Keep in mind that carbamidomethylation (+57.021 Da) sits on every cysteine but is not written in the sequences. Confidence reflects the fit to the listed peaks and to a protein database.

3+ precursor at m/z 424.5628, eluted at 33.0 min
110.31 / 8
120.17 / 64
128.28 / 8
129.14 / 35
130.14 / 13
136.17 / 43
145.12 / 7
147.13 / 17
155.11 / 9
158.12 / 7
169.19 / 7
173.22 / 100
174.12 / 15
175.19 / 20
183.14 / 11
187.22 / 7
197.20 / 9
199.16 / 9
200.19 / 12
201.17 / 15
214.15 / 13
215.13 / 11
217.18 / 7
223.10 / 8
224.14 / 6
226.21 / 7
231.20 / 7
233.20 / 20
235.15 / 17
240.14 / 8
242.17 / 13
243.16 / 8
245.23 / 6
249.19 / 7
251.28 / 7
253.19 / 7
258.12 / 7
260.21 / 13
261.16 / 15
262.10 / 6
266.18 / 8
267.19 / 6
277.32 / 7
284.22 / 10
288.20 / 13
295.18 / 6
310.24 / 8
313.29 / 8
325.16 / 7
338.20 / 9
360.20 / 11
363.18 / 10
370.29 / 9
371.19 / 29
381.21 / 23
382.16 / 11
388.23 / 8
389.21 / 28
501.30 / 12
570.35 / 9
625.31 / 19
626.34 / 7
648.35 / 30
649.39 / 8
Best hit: IEQLYPFPHK
Reliability: fairly high
Also possible: LFTADVAHELR - very low
Different peptides fit this precursor.
Modifications: none | Monoisotopic mass: 1270.6710 Da | Error: -3.5 ppm | Bonds covered: 5 of 9 | Precursor neutral mass: 1270.667 Da | Residues the ladder does not order: I1-Q3, L4-Y5, P6-F7
Assignments (best match):
120.17  Imm-F
129.14  y1-H2O
136.17  Imm-Y
147.13  y1
266.18  y2-H2O
284.22  y2
313.29  y5^2
363.18  y3-H2O
371.19  b3
381.21  y3
625.31  y5
626.34  y5 M+1

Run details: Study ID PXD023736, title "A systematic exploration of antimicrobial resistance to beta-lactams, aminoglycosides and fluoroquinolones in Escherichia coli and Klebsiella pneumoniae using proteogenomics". The sample was taken from Escherichia coli. Clinical Escherichia coli and Klebsiella pneumoniae isolates were profiled by whole genome sequencing, broth microdilution susceptibility testing and shotgun proteomics to see which antimicrobial resistance proteins can be detected by LC-MS/MS and explain resistance to beta-lactams, aminoglycosides and fluoroquinolones. Protein abundances, including porins, were compared between resistant and susceptible isolates. Recorded for this sample: material: cell pellet; medium: Mueller-Hinton II broth; time: overnight culture. The protease used was trypsin. The peptide ions were fragmented by HCD; the mass spectrometer was Orbitrap Fusion Lumos. Expect fragment mass errors of up to 0.5 m/z.